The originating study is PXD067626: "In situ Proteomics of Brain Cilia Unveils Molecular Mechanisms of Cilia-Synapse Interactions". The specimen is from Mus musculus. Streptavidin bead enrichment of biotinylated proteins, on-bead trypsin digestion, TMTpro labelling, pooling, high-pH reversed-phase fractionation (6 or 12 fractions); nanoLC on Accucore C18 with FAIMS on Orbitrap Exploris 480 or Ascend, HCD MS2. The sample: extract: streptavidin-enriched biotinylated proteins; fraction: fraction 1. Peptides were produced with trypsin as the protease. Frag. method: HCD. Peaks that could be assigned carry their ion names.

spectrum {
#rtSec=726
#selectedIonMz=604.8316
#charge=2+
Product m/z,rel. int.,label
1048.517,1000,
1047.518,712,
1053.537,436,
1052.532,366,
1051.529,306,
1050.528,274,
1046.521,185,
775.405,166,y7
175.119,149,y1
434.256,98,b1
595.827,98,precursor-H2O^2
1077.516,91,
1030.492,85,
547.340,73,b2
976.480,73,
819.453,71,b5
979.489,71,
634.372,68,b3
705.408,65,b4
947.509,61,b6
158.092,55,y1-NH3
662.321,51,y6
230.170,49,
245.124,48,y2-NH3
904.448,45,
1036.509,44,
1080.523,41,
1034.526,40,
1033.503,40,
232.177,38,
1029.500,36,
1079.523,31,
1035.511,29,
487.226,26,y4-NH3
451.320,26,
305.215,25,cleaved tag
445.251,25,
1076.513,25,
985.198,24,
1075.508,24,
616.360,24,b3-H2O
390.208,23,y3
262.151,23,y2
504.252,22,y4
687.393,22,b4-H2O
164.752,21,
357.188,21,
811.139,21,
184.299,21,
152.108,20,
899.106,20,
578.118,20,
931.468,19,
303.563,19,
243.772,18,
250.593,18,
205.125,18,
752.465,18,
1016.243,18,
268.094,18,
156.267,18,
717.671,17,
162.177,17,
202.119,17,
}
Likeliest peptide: (tmtpro)-ELSANQSR (0.99)
PTMs: a TMTpro tag on the N-terminus
Chemical formula: C43[13C]7H86N14[15N]2O18
Theoretical neutral mass: 1207.6482 Da
Error: +0.4 ppm
Intensity explained: 21%
Protein match: Spectrin alpha chain, non-erythrocytic 1 (Sptan1, P16546)
Position in protein: 620-627
Peptide ends: one end was not made by the enzyme
Residues the ladder does not order: none